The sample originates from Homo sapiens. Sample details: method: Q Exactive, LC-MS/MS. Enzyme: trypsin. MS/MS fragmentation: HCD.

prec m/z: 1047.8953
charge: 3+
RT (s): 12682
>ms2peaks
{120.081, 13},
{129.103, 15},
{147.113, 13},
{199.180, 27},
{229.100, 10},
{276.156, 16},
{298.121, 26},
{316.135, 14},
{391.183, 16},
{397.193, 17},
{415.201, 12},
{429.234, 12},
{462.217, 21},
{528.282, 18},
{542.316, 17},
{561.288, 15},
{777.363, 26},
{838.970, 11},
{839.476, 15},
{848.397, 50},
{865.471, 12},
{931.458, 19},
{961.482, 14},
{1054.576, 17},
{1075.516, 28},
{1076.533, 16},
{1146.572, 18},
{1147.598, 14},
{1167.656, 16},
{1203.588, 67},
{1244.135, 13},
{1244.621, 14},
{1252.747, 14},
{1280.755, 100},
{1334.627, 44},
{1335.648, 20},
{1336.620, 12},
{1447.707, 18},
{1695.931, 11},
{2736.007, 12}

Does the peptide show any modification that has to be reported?
None to report.

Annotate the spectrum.
147.11 y(1)
276.16 y(2)
391.18 y(3)
462.22 y(4)
561.29 y(5)
777.36 y(7)
848.40 y(8)
961.48 y(9)
1075.52 y(10)
1146.57 y(11)
1203.59 y(12)
1334.63 y(13)
1447.71 y(14)
931.46 y(18)++
1244.14 y(24)++
542.32 b(5)
1280.76 b(12)
129.10 y(1)-H2O
838.97 b(16)-H2O++
839.48 b(16)-NH3++
199.18 a(2)
229.10 int PM
298.12 int PMS-H2O
316.14 int PMS
415.20 int PMSV
429.23 int ISEV
528.28 int PMSVL

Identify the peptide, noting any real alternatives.
LISEVIGERLGIPMSVLMGANIASEVADEK, very likely, 90%

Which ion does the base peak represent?
The identity of the m/z 1280.755 peak is b(12): the first 12 residues (LISEVIGERLGI), charge 1+.

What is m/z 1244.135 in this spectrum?
At m/z 1244.135 the ion is y(24)++, which denotes the last 24 residues (GERLGIPMSVLMGANIASEVADEK), charge 2+.

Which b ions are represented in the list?
b5 and b12.